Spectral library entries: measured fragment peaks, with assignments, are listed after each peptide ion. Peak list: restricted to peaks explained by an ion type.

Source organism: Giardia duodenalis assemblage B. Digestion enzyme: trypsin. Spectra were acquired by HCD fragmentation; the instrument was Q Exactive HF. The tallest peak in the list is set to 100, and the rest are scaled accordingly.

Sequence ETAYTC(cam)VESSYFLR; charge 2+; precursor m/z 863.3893
120.081 7 immonium F
133.043 6 immonium C(cam)
136.076 65 immonium Y
175.119 22 y1
203.103 9 a2
207.113 10 internal AY-CO
213.087 27 b2-H2O
231.098 11 b2
232.112 5 internal C(cam)V-CO
235.108 8 internal AY
237.124 5 internal YT-CO
247.109 5 internal YT-H2O
260.106 4 internal C(cam)V
262.085 8 internal TC(cam)
265.119 8 internal YT
284.125 42 b3-H2O
288.204 8 y2
302.135 26 b3
318.145 5 internal TAY-H2O
336.156 7 internal TAY
407.138 3 internal YTC(cam)-H2O
425.147 3 internal YTC(cam)
435.273 11 y3
437.204 8 a4
447.188 9 b4-H2O
465.197 4 b4
548.234 15 b5-H2O
598.335 9 y4
685.370 13 y5
703.824 6 y11-H2O²⁺
739.344 7 y12-H2O²⁺
772.401 47 y6
883.434 6 y7-H2O
901.442 82 y7
1000.511 52 y8
1160.539 78 y9
1243.583 4 y10-H2O
1261.589 100 y10
1424.657 35 y11
1495.681 11 y12
Confidence in the match: secure

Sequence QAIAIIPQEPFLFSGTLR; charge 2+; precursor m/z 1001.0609
157.134 2 internal AI-CO
172.108 2 a2
175.120 4 y1
182.093 2 b2-H2O
183.150 1 internal IP-CO
185.129 3 internal AI
200.103 8 b2
211.143 1 internal IP
226.119 3 internal PQ
227.176 1 internal II
256.166 6 internal AIA
285.191 2 a3
295.175 2 b3-H2O
296.159 6 b3-NH3
298.212 4 internal IAI
313.187 16 b3
339.205 3 internal IPQ
355.164 2 internal PQE
356.228 1 a4
366.215 5 b4-H2O
367.197 15 b4-NH3
369.249 5 internal AIAI
384.224 28 b4
452.286 6 internal IIPQ
469.313 7 a5
479.298 5 b5-H2O
480.283 7 b5-NH3
497.308 22 b5
533.304 1 y5
582.399 2 a6
592.385 2 b6-H2O
593.368 1 b6-NH3
610.396 3 b6
680.374 2 y6
696.370 5 y12²⁺
712.370 1 internal PQEPFL
1037.579 14 y9
1166.627 2 y10
1294.683 2 y11
1374.708 2 y12-NH3
1391.730 100 y12
1504.813 19 y13
1617.896 6 y14
1688.940 6 y15
Confidence in the match: secure

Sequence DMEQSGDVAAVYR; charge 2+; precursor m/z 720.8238
101.071 14 immonium Q
102.055 15 immonium E
104.053 18 immonium M
136.076 22 immonium Y
157.109 6 y1-H2O
158.092 6 y1-NH3
175.119 43 y1
219.080 82 a2
247.075 53 b2
338.183 31 y2
376.117 19 b3
437.254 16 y3
508.288 25 y4
524.260 11 y10-H2O²⁺
579.326 47 y5
678.395 39 y6
793.416 12 y7
850.442 56 y8
919.466 9 y9-H2O
937.476 100 y9
1048.514 18 y10-NH3
1065.536 30 y10
1194.582 13 y11
Confidence in the match: secure

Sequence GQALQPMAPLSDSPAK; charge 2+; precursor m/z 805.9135
129.103 21 y1-H2O
130.086 7 y1-NH3
147.112 8 y1
157.133 10 internal AL-CO
169.061 6 b2-NH3
185.128 12 internal AL
186.087 29 b2
211.144 3 internal PL
240.098 4 b3-NH3
242.150 8 internal LQ
257.124 56 b3
300.138 3 internal PMA
313.186 8 internal QAL
315.203 4 y3
342.213 7 a4
353.180 5 b4-NH3
370.209 12 b4
402.233 7 y4
498.266 3 b5
557.281 5 y11²⁺
604.295 6 y6
612.309 6 y12-H2O²⁺
708.338 3 b7-H2O
779.375 3 b8-H2O
814.432 25 y8
885.463 6 y9
1016.505 3 y10
1095.531 7 y11-H2O
1113.560 100 y11
1224.596 13 y12-NH3
1241.612 5 y12
Confidence in the match: secure